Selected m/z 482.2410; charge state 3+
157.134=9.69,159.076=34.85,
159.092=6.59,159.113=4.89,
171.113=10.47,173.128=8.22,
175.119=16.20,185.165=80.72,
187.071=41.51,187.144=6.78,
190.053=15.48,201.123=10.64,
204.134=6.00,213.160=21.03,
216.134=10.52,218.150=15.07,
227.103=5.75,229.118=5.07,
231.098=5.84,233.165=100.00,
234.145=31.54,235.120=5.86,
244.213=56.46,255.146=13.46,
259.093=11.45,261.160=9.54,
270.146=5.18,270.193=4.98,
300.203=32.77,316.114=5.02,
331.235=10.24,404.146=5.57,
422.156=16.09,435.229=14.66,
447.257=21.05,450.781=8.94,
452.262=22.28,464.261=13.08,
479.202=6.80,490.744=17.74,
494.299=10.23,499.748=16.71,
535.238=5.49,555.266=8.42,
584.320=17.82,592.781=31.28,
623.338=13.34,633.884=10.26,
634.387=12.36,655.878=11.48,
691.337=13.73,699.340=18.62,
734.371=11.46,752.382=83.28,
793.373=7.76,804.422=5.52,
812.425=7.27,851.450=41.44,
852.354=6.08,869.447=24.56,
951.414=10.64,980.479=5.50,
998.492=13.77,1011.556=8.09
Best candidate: FIGEEGLDHGGVSK 0.99
Mods: none
Calculated mass: 1443.6994 Da
Share of listed intensity explained: 32%
Protein match: HECT-type E3 ubiquitin transferase (EHI_011530, C4M9I9)
Position in protein: 348-361
Protein's organism: Entamoeba histolytica
Residues whose order the peaks leave open: F1-I2, G3-E4, G10-V12, S13-K14
Marked peaks:
234.15: y2
447.26: y5
584.32: y6
699.34: y7
812.43: y8
869.45: y9
435.23: y9^2
998.49: y10
499.75: y10^2
592.78: y12^2
261.16: b2
216.13: y2-18
980.48: y10-18
490.74: y10-18^2
555.27: y11-18^2
233.17: a2
316.11: int. GEE
Further peaks fit a co-eluting peptide: IVEEYLAK, 2+, precursor 482.77. Ions: b2 213.16, y2 218.15, y3 331.24, y4 494.30, y5 623.34, y6 752.38, y7 851.45

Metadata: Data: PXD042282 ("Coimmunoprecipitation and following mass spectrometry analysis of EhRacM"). Derived from Entamoeba histolytica HM-1:IMSS. Sample details: strain: HM-1:IMSS; material: trophozoites; genotype: HA-EhRacM overexpression; treatment: DSP crosslinking; medium: BIS medium; extract: anti-HA co-immunoprecipitation eluate. The enzyme used for digestion was trypsin. The instrument in this experiment was Orbitrap Fusion Lumos.